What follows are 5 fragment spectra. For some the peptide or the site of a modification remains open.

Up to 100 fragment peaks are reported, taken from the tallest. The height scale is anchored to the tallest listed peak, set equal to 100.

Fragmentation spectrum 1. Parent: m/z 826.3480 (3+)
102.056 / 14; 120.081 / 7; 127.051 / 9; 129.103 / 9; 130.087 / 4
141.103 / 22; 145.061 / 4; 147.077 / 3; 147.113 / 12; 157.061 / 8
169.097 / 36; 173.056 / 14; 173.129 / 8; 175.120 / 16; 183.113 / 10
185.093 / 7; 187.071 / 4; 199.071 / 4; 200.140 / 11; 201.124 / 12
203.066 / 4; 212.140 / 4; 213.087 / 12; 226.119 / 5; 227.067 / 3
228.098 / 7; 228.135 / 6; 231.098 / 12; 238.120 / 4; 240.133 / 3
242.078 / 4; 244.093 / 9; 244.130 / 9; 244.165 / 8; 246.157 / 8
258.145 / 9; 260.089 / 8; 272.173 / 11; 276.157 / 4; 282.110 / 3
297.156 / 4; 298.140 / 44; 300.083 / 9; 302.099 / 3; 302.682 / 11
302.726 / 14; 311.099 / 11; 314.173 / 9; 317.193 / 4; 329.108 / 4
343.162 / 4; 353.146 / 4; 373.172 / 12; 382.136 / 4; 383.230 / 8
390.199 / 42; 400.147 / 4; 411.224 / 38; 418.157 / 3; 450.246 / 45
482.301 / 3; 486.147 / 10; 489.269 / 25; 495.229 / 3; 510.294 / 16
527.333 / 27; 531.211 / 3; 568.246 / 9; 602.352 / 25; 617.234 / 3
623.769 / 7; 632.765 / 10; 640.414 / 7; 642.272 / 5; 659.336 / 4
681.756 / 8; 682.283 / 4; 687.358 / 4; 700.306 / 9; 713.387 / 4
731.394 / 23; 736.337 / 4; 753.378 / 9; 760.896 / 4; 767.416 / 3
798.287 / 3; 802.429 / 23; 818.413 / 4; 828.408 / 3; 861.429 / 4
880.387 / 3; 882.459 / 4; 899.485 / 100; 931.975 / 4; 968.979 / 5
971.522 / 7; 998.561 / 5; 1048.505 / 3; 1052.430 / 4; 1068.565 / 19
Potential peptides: {"GDSSAGS[Phospho]RPDSAT[Phospho]EVPAELVNEK picked at isotope +1": "less likely, 35%", "GDSSAGS[Phospho]RPDS[Phospho]ATEVPAELVNEK picked at isotope +1": "less likely, 30%", "GDSSAGSRPDS[Phospho]AT[Phospho]EVPAELVNEK picked at isotope +1": "less likely, 20%", "GDSS[Phospho]AGSRPDSAT[Phospho]EVPAELVNEK picked at isotope +1": "less likely, 5%"}
These differ only in where the modification sits.
Source protein: Purine transporter (NCU01882, V5IRE8)
Annotated peaks, taking the likeliest candidate: y1 at 147.113; y2 at 276.157; y3 at 390.199; y4 at 489.269; y5 at 602.352; y6 at 731.394; y7 at 802.429; y8 at 899.485; y8 2+ at 450.246; y9 at 998.561; b2 at 173.056; b3 at 260.089; b5 at 418.157; b8 at 798.287; y1-H2O at 129.103; y1-NH3 at 130.087; y2-H2O at 258.145; y3-NH3 at 373.172; y6-H2O at 713.387; y8-NH3 at 882.459; b3-H2O at 242.078; b4-H2O at 329.108; b5-H2O at 400.147; b8-H3PO4 at 700.306; a2 at 145.061; PAE internal at 298.140; AEL internal at 314.173; VNE internal at 343.162; PAEL internal at 411.224; PAELV internal at 510.294; imm. E at 102.056

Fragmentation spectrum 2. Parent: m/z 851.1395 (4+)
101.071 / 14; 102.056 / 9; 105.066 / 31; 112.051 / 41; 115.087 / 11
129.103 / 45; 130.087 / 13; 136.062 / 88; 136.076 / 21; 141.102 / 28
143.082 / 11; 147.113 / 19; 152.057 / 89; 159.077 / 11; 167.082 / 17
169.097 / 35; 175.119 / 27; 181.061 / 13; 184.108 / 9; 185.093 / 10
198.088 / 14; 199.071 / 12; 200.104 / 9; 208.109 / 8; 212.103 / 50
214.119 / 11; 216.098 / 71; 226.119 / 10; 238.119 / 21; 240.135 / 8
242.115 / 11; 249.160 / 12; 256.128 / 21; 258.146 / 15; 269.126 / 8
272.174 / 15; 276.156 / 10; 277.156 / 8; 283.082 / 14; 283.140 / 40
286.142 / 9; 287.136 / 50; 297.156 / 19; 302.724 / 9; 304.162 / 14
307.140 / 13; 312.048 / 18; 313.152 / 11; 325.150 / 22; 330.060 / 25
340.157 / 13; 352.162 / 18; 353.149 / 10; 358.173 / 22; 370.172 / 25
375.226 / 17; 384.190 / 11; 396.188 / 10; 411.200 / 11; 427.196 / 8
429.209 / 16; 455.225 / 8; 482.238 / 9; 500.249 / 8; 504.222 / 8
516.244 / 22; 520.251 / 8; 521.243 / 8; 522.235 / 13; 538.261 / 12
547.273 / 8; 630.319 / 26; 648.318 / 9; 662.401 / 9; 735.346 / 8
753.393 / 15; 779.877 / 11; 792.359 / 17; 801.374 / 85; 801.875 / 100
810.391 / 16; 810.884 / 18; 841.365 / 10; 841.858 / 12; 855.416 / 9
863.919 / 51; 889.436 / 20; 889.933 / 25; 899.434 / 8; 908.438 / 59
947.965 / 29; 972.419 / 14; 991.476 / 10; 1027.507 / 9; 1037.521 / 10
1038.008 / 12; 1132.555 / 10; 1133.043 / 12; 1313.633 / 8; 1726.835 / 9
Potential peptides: {"SQAAAASGASS[Phospho]PAPNASPAPASSAYNKPYTGDVEK picked at isotope +1": "more likely than not, 65%", "SQAAAASGAS[Phospho]SPAPNASPAPASSAYNKPYTGDVEK picked at isotope +1": "less likely, 20%", "SQAAAAS[Phospho]GASSPAPNASPAPASSAYNKPYTGDVEK picked at isotope +1": "less likely, 10%"}
These differ only in where the modification sits.
Source protein: Transcription elongation factor (NCU02563, Q7SHQ2)
Annotated peaks, taking the likeliest candidate: y1 at 147.113; y2 at 276.156; y3 at 375.226; y5 at 547.273; y6 at 648.318; y8 at 908.438; y11 at 1313.633; y14 2+ at 779.877; y14 3+ at 520.251; y16 at 1726.835; y16 2+ at 863.919; y17 2+ at 899.434; y18 2+ at 947.965; y19 2+ at 991.476; y22 2+ at 1132.555; b2 at 216.098; b3 at 287.136; b4 at 358.173; b5 at 429.209; b6 at 500.249; y1-H2O at 129.103; y1-NH3 at 130.087; y2-H2O at 258.146; y6-H2O at 630.319; y16-NH3 2+ at 855.416; b2-H2O at 198.088; b2-NH3 at 199.071; b3-H2O at 269.126; b4-H2O at 340.157; b5-H2O at 411.200; b6-H2O at 482.238; AAA internal at 214.119; ASP-H2O internal at 238.119; APA internal at 240.135; ASP internal at 256.128; APN internal at 283.140; PNAS internal at 370.172; PAPNAS internal at 538.261; imm. Q at 101.071; imm. E at 102.056; imm. Y at 136.076

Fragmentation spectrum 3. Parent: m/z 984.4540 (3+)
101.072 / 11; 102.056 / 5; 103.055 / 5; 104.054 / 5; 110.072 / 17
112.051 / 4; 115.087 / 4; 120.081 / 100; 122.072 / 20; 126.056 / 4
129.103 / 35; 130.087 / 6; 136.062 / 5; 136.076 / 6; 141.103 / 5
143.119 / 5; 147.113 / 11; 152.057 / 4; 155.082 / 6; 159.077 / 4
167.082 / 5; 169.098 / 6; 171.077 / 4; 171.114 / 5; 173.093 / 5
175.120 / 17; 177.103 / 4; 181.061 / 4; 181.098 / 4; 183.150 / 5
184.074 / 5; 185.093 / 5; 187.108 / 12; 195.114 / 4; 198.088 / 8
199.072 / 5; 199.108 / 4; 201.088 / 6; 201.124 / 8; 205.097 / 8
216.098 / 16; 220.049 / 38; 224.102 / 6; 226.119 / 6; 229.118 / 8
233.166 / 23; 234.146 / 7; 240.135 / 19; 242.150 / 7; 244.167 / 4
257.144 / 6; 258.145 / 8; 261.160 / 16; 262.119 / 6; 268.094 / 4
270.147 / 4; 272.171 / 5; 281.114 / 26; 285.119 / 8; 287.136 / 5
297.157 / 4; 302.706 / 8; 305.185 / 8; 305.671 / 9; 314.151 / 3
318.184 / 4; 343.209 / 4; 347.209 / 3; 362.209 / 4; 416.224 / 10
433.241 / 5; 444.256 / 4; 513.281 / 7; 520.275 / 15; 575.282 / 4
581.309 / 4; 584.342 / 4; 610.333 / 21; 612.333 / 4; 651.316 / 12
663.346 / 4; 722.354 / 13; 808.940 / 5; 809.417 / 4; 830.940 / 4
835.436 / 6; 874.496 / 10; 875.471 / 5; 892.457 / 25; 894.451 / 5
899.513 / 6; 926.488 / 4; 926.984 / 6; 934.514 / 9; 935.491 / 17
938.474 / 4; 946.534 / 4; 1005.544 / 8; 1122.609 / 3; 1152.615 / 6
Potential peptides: {"LFTSGSFSSSQSQSQS[Phospho]AFIGLAMSQASK picked at isotope +2": "less likely, 20%", "LFTS[Phospho]GSFSSSQSQSQSAFIGLAMSQASK picked at isotope +2": "less likely, 15%", "LFTSGS[Phospho]FSSSQSQSQSAFIGLAMSQASK picked at isotope +2": "less likely, 15%", "LFTSGSFS[Phospho]SSQSQSQSAFIGLAMSQASK picked at isotope +2": "less likely, 15%"}
These differ only in where the modification sits.
Annotated peaks, taking the likeliest candidate: y1 at 147.113; y2 at 234.146; y3 at 305.185; y4 at 433.241; y5 at 520.275; y6 at 651.316; y7 at 722.354; y8 at 835.436; y9 at 892.457; y10 at 1005.544; y11 at 1152.615; y12 2+ at 612.333; b2 at 261.160; b3 at 362.209; y1-H2O at 129.103; y1-NH3 at 130.087; b6-H2O at 575.282; a2 at 233.166; GLA internal at 242.150; SQA internal at 287.136; FIG internal at 318.184; imm. Q at 101.072; imm. M at 104.054; imm. F at 120.081

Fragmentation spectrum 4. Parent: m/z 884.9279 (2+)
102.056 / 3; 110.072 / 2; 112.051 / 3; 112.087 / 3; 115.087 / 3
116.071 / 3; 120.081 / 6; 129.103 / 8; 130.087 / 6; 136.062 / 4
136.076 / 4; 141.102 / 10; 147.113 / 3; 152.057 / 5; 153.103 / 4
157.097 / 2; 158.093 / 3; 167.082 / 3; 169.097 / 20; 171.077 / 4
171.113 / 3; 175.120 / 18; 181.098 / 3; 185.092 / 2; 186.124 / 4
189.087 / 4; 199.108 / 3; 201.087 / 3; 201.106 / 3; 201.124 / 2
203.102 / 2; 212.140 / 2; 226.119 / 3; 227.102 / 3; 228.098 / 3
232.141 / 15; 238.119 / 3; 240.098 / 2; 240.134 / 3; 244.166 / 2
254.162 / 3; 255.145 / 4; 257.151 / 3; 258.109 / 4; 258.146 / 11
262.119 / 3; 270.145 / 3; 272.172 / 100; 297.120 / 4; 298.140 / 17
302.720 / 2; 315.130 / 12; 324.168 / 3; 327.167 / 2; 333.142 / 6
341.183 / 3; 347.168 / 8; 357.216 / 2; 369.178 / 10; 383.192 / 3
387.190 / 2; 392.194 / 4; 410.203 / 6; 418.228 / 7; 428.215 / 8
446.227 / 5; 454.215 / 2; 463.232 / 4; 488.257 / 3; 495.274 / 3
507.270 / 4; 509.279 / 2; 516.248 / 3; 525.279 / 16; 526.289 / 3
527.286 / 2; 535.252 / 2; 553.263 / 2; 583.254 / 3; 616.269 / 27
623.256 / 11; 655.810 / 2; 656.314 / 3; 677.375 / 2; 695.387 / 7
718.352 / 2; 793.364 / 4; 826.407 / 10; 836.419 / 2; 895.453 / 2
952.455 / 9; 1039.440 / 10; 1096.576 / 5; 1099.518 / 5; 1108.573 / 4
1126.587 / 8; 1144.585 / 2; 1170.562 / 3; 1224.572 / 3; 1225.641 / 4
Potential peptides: {"STSGLVSSGTVGLPSS[Phospho]PR": "highly likely, 85%"}
Chemical formula: C70H122N21O30P
Error: +0.5 ppm
Cleavages seen: 8 of 17
Source protein: Uncharacterized protein (NCU04732, Q7S6H3)
Annotated peaks: y1 at 175.120; y2 at 272.172; y5 at 623.256; y7 at 793.364; y12 at 1224.572; b2 at 189.087; b4 at 333.142; b5 at 446.227; y1-NH3 at 158.093; y2-H2O at 254.162; y2-NH3 at 255.145; y5-H3PO4 at 525.279; y7-H3PO4 at 695.387; y12-H3PO4 at 1126.587; b2-H2O at 171.077; b3-H2O at 258.109; b4-H2O at 315.130; b5-H2O at 428.215; b6-H2O at 527.286; b14-H2O at 1225.641; SGL-H2O internal at 240.134; SGL internal at 258.146; SGLV internal at 357.216; imm. R-NH3 at 112.087

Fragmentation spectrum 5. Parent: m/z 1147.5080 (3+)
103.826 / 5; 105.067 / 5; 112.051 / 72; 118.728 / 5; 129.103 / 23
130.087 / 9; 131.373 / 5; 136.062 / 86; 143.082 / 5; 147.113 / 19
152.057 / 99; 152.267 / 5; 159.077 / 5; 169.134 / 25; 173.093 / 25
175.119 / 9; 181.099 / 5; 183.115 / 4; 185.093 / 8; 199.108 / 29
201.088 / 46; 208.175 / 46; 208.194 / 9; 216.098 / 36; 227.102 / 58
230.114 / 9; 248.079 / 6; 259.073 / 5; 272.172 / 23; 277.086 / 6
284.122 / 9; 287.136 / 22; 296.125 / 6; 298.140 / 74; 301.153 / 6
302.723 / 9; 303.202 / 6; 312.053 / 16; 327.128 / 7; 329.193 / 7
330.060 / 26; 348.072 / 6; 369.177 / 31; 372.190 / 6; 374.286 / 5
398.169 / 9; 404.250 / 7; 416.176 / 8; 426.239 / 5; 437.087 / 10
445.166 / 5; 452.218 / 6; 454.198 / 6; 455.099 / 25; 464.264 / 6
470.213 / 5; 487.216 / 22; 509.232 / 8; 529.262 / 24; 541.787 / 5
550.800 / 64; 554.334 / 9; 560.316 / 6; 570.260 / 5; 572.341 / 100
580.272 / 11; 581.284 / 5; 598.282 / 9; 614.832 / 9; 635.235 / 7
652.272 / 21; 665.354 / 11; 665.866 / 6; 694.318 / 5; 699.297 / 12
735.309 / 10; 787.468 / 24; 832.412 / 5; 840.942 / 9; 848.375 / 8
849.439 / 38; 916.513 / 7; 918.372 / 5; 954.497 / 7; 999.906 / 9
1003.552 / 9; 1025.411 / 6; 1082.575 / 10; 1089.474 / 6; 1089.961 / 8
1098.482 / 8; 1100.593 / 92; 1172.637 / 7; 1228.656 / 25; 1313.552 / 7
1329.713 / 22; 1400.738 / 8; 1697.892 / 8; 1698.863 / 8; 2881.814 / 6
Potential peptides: {"AESQAET[Phospho]PNNQDT[Phospho]PVPEAATGAPSESKPATGVK picked at isotope +1": "highly likely, 85%", "AESQAET[Phospho]PNN[Deamidated]QDT[Phospho]PVPEAATGAPSESKPATGVK": "less likely, 10%", "AESQAET[Phospho]PN[Deamidated]NQDT[Phospho]PVPEAATGAPSESKPATGVK": "less likely, 5%"}
Deamidation and a 13C precursor both add about 1 Da.
Chemical formula: C136H221N39O61P2
Cleavages seen: 15 of 32
Source protein: DNA primase (NCU02232, Q7S4G2)
Annotated peaks, taking the likeliest candidate: y1 at 147.113; y3 at 303.202; y4 at 404.250; y6 at 572.341; y8 at 787.468; y9 at 916.513; y10 at 1003.552; y11 at 1100.593; y11 2+ at 550.800; y13 at 1228.656; y13 2+ at 614.832; y14 at 1329.713; y14 2+ at 665.354; y15 at 1400.738; y18 at 1697.892; y18 2+ at 849.439; b2 at 201.088; b4 at 416.176; b5 at 487.216; y1-H2O at 129.103; y1-NH3 at 130.087; y6-H2O at 554.334; y11-H2O at 1082.575; b4-H2O at 398.169; b7-H3PO4 at 699.297; a2 at 173.093; ATG internal at 230.114; SQA internal at 287.136; PEA internal at 298.140; AATG internal at 301.153; PEAA internal at 369.177; PSESK internal at 529.262

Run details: Source organism: Neurospora crassa. Peptides were generated by digestion with trypsin. MS instrument: Q Exactive.